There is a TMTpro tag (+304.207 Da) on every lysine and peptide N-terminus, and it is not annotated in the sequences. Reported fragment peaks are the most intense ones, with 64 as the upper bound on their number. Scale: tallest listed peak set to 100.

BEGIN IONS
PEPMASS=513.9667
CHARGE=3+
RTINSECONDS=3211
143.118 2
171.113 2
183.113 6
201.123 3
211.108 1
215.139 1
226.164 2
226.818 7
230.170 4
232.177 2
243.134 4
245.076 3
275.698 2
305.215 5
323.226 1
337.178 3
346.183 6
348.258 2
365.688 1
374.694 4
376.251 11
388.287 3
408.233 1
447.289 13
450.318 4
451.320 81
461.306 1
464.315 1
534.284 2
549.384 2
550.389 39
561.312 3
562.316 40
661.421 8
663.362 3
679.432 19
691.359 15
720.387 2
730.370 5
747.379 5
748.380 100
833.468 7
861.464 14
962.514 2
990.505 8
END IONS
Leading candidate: AADEGLEVK (0.99)
Chemical formula: C55[13C]14H116N12[15N]4O22 | Share of listed intensity explained: 86% | Bonds covered: 8 of 8 | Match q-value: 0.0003 | Residues the ladder does not order: none
Peaks accounted for: 451.320: y1, 226.164: y1(2+), 550.389: y2, 275.698: y2(2+), 679.432: y3, 376.251: b1, 447.289: b2, 562.316: b3, 691.359: b4, 748.380: b5, 861.464: b6, 990.505: b7, 661.421: y3-H2O, 730.370: b5-H2O, 348.258: a1, 663.362: a4, 720.387: a5, 833.468: a6, 962.514: a7, 143.118: GL-CO internal, 171.113: GL internal, 215.139: LE-CO internal, 243.134: LE internal, 245.076: DE internal, 305.215: cleaved tag

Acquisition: Proteolysis was carried out with trypsin. Data acquired on Orbitrap Fusion Lumos.